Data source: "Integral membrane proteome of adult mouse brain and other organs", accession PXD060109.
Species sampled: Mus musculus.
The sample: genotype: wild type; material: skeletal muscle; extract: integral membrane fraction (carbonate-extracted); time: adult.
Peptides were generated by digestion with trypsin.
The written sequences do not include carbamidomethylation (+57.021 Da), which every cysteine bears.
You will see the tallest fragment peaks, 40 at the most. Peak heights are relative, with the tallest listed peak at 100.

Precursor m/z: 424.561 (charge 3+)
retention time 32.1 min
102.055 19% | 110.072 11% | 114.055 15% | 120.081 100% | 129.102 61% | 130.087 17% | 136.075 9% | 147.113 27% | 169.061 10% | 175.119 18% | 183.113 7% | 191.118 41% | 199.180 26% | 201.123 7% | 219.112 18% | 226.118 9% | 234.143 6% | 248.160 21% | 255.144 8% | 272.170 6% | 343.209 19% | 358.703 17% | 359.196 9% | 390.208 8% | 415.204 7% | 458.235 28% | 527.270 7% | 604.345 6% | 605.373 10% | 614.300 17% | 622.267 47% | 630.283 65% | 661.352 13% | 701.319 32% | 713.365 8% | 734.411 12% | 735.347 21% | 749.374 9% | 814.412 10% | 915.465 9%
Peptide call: LDKTTVSHNTR, 0.99
Mods: none
Molecular formula: C52H90N18O19
Monoisotopic mass: 1270.6630 Da
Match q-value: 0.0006
Species: Mus musculus
Measured neutral mass: 1270.661 Da
Peptide ends: one end was not made by the enzyme
Fragment matches:
- y8 2+, 458.235
- y1, 175.119
- y5, 614.300
- immonium H, 110.072
- y7, 814.412
- y8, 915.465
- y3, 390.208
- y6, 713.365
- y4, 527.270
- a2, 201.123